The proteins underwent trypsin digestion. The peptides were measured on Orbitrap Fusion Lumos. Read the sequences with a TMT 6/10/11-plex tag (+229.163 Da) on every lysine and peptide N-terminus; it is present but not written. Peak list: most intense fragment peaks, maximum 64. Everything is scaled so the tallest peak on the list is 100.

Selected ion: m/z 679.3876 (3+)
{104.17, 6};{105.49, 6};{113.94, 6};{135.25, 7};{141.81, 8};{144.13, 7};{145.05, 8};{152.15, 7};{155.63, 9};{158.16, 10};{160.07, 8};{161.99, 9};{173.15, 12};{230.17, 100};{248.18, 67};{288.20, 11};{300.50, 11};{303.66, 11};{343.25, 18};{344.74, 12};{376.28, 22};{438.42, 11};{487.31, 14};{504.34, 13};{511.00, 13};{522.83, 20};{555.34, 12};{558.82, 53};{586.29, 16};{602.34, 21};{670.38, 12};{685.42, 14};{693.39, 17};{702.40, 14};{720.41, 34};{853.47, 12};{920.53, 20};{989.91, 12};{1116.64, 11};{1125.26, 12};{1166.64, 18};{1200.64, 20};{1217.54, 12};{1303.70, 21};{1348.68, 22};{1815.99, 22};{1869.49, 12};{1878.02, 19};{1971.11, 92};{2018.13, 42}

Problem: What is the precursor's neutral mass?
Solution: 2035.141 Da = 3 × (m/z − 1.00728).

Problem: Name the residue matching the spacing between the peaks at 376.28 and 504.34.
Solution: The two peaks differ by 128.06; this matches glutamine (Q), residue mass 128.06.

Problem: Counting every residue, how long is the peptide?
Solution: A total of 12 residues.

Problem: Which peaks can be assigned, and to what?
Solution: 230.17 = whole tag, 558.82 = b(6)++, 720.41 = y(4), 376.28 = y(1), 1348.68 = y(10), 602.34 = b(7)++, 920.53 = y(6), 693.39 = b(9)-H2O++, 487.31 = y(2)-NH3, 702.40 = b(9)++, 504.34 = y(2), 853.47 = y(11)++, 344.74 = b(2)++, 1116.64 = b(6)

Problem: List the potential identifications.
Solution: TKPSEDSLSEQK
ID confidence: 99%

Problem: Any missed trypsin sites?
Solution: No.

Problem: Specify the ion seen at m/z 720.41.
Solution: The peak at m/z 720.41 is assigned to y(4), which represents the last 4 residues (SEQK), charge 1+.

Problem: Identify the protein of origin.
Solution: diamine N-acetyltransferase (FXR2, A0A8I3S3X5), residues 788 to 799.

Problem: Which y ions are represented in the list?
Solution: y1, y2, y4, y6, y10 and y11.